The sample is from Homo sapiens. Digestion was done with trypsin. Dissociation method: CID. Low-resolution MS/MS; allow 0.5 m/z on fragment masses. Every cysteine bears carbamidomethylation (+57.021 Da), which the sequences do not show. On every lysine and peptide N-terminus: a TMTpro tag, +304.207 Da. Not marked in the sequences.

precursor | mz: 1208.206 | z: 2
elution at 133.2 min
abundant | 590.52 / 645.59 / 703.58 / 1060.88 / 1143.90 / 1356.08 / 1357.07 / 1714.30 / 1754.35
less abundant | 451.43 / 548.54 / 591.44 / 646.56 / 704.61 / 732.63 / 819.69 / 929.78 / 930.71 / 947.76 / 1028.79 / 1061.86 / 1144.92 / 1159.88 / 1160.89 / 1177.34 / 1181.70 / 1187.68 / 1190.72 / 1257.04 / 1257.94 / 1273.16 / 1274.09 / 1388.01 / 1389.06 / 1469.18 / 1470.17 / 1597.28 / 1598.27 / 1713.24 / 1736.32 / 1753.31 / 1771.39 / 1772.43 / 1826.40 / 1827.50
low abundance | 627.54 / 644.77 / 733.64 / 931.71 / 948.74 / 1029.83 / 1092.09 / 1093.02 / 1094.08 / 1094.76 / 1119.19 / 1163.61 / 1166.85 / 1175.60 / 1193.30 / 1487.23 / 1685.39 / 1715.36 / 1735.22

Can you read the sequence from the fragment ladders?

Precursor m/z = 1208.206, charge = 2+, neutral mass = 2414.397 Da.

The y series is read from the C-terminus and starts from water plus a proton (19.018):
y1 451.43: +432.41 = K(+304.21)
y2 548.54: +97.11 = P
y3 645.59: +97.05 = P
y4 732.63: +87.04 = S
y5 819.69: +87.06 = S
y6 947.76: +128.07 = Q
y7 1060.88: +113.12 = L/I
y8 1159.88: +99.00 = V
y10 1388.01: +228.13 = tentatively D + L/I, or E + V, or M + P, or N + N, order unknown
y? 1713.24: +325.23 = a stretch that the mass alone does not identify
y? 1826.40: +113.16 = L/I
Gap between the last y ion and the whole peptide (MH+): 589.00 = tentatively E + R, or V + W, after taking off the terminal +304.21, order unknown

b ions, from the N-terminus, starting at a proton (1.007):
b? 590.52: +589.51 = tentatively E + R, or V + W, after taking off the terminal +304.21, order unknown
b? 703.58: +113.06 = L/I
b? 929.78: +226.20 = tentatively E + P, or L/I + L/I, order unknown
b? 1028.79: +99.01 = V
b? 1143.90: +115.11 = D
b? 1257.04: +113.14 = L/I
b? 1356.08: +99.04 = V

That gives <gap 589.51>L<gap 226.20>VDLVLQSSPPK; these steps do not settle the rest. Leu and Ile weigh the same, so both are written L.

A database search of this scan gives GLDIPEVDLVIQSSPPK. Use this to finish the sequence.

- (tmtpro)-GLD: calculated 589.340, observed 589.51
- PE: calculated 226.095, observed 226.20
Whole peptide: calculated 2414.392 Da, measured 2414.397.

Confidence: confident, 99%
What each peak is: y1 451.43, y2 548.54, y3 645.59, y4 732.63, y5 819.69, y6 947.76, y7 1060.88, y8 1159.88, y10 1388.01, y13 1713.24, y14 1826.40, b3 590.52, b4 703.58, b6 929.78, b7 1028.79, b8 1143.90, b9 1257.04, b10 1356.08, y3-H2O 627.54, y6-NH3 930.71, b3 iso1 591.44, y3 iso1 646.56, b4 iso1 704.61, y4 iso1 733.64, y6-NH3 iso1 931.71, y6 iso1 948.74, b7 iso1 1029.83, y7 iso1 1061.86, b8 iso1 1144.92, y8 iso1 1160.89, b9 iso1 1257.94, b10 iso1 1357.07, y10 iso1 1389.06